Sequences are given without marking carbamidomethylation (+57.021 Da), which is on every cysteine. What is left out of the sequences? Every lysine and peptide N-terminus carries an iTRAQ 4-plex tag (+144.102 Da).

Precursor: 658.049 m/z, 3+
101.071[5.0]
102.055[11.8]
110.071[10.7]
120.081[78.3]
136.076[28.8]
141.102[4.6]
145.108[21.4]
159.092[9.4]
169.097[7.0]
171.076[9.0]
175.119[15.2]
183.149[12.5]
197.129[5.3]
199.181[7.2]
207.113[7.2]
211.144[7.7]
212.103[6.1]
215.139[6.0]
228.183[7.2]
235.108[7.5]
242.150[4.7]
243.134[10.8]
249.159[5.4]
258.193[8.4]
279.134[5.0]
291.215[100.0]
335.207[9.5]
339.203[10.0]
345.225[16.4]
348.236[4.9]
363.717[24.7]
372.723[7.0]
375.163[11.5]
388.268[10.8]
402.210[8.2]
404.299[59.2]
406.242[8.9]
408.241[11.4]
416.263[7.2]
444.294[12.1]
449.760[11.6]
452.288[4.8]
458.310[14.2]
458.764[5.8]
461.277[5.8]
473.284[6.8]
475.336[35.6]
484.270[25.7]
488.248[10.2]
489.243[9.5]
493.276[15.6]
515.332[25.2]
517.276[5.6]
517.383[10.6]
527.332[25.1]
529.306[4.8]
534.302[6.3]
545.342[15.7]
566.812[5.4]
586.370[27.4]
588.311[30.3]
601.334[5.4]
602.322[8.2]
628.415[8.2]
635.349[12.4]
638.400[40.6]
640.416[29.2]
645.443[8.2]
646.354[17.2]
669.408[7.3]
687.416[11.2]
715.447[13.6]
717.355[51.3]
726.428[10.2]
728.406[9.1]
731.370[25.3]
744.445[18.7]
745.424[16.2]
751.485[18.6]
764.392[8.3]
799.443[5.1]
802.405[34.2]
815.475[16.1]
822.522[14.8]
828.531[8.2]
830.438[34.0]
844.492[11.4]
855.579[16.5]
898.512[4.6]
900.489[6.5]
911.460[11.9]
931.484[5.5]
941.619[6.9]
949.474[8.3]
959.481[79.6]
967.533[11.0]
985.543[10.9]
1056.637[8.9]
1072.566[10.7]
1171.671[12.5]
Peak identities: y1 291.215, y2 404.299, y3 475.336, y4 638.400, y5 751.485, y6 822.522, b1 258.193, b2 345.225, b3 444.294, b4 515.332, b5 586.370, b6 687.416, b7 744.445, b8 815.475, y3-NH3 458.310, b6-H2O 669.408, b7-H2O 726.428, b9-H2O 898.512, b10-H2O 985.543, internal VAA 242.150, internal LYAL 461.277, immonium F 120.081, immonium Y 136.076, intact tag 145.108
Match: ISVAATGATSFALYALK
Match confidence: confident
Mods: only the fixed ones
Share of listed intensity explained: 38%
Bond coverage: 14 of 16
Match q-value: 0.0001
Protein match: Normal mucosa of esophagus-specific gene 1 protein (Nmes1, Q810Q5)
Residues: 20-36
Precursor neutral mass: 1971.125 Da
Peptide ends: one end was not made by the enzyme
Order not fixed by the main ion series: T9-F11

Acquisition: The sample analysed here came from Mus musculus. The proteins underwent trypsin digestion. Measured on Q Exactive.